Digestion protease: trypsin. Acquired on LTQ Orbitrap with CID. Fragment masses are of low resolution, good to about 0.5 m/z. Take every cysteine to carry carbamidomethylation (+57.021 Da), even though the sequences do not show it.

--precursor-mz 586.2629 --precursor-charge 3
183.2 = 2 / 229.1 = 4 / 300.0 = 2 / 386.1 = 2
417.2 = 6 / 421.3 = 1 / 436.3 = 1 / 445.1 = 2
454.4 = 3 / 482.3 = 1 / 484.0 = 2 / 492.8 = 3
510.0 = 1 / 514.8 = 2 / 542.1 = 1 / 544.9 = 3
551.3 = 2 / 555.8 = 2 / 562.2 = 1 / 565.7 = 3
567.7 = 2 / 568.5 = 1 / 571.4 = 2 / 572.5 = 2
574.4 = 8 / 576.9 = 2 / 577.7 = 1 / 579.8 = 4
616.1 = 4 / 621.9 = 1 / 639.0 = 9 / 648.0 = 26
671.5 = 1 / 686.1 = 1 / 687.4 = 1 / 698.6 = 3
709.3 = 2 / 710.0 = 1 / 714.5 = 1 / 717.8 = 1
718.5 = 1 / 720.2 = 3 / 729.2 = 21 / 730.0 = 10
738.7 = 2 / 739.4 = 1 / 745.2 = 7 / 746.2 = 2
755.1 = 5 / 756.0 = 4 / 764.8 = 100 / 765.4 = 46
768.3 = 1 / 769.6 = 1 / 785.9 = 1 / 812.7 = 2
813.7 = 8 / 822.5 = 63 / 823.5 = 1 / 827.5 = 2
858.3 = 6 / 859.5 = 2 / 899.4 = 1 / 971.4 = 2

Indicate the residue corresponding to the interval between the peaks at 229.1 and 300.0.
Difference 70.9, in line with alanine (A) (residue mass 71.0).

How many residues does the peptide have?
It contains 15 residues.

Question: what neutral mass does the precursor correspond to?
Neutral mass: 1755.767 Da; formula: (m/z − 1.00728) × 3.

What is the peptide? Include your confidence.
{"IDAYEGHILETEHDD": 0.99}

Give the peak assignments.
y3 at 386.1; y5 at 616.1; y6 at 745.2; y7 at 858.3; y11 2+ at 648.0; y12 2+ at 729.2; y13 2+ at 764.8; y14 2+ at 822.5; b2 at 229.1; b3 at 300.0; b13 2+ at 755.1; y11-H2O 2+ at 639.0; y12-H2O 2+ at 720.2; y6 iso1 at 746.2; y7 iso1 at 859.5

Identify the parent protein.
Lipoprotein (lp_1539, F9UNS3), residues 180 to 194.